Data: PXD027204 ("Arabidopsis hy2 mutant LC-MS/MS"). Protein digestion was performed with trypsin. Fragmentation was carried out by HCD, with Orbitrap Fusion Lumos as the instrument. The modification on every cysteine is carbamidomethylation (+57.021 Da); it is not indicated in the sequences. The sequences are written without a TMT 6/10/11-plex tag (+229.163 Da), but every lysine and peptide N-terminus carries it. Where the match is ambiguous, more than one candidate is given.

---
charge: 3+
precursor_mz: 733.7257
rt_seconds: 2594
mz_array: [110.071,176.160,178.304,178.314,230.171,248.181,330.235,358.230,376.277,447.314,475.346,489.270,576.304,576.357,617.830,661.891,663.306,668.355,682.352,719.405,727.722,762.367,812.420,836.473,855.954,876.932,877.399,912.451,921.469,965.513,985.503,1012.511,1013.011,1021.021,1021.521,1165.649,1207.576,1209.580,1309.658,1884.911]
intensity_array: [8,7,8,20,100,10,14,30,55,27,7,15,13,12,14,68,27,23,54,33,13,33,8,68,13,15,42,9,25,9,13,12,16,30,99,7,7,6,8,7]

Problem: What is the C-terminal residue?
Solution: Lysine, symbol K.

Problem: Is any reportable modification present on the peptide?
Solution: None.

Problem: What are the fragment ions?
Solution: 376.277 -> y1 | 447.314 -> y2 | 576.357 -> y3 | 836.473 -> y5 | 965.513 -> y6 | 661.891 -> y7^2+ | 719.405 -> y8^2+ | 855.954 -> y11^2+ | 921.469 -> y12^2+ | 358.230 -> b1 | 489.270 -> b2 | 576.304 -> b3 | 762.367 -> b5 | 877.399 -> b6 | 617.830 -> b7^2+ | 682.352 -> b8^2+ | 876.932 -> b11^2+ | 912.451 -> b12^2+ | 330.235 -> a1 | 727.722 -> parent-18^3+ | 230.171 -> whole tag

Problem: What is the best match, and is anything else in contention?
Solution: QMSADDKEPYEAK [confident]